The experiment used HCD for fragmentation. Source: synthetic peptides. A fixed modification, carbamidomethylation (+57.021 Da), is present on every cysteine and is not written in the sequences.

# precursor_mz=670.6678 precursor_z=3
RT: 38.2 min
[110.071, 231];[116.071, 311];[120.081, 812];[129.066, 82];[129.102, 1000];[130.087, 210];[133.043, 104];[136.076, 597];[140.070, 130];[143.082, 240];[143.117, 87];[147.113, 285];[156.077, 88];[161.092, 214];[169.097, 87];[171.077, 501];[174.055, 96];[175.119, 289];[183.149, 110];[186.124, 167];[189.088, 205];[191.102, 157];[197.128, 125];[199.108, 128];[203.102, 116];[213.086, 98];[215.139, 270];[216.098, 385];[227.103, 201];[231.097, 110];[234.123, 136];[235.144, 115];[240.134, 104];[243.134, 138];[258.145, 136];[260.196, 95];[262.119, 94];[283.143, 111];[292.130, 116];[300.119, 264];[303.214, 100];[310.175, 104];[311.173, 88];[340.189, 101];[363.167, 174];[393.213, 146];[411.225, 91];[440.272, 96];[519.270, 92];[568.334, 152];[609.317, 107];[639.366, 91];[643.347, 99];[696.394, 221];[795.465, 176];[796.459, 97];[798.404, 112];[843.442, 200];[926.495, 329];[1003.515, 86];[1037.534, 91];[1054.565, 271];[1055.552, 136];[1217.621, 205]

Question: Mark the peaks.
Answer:
ion	m/z
y1	147.11
y2	303.21
y3	440.27
y4	568.33
y5	696.39
y6	795.47
y7	926.50
y8	1054.57
y9	1217.62
y9++	609.32
b2	189.09
y1-H2O	129.10
y1-NH3	130.09
y5-NH3++	340.19
y8-NH3	1037.53
y8-NH3++	519.27
b2-H2O	171.08
b3-H2O	300.12
a2	161.09
internal LT-H2O	197.13
internal TE-CO	203.10
internal TE-H2O	213.09
internal LT	215.14
internal TN	216.10
internal TE	231.10
internal NF-CO	234.12
internal EL	243.13
internal NF	262.12
internal YQ	292.13
internal TNF	363.17
imm. H	110.07
imm. F	120.08
imm. Y	136.08

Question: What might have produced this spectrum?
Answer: STELTNFYQMVQQHRK
P(correct): 99%

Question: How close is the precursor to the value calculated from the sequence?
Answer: Error in ppm: +1.3 (calculated m/z 670.6669).

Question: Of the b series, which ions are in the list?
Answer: b2.

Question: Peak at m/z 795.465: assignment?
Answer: The peak at m/z 795.465 is y6: the last 6 residues (VQQHRK), charge 1+.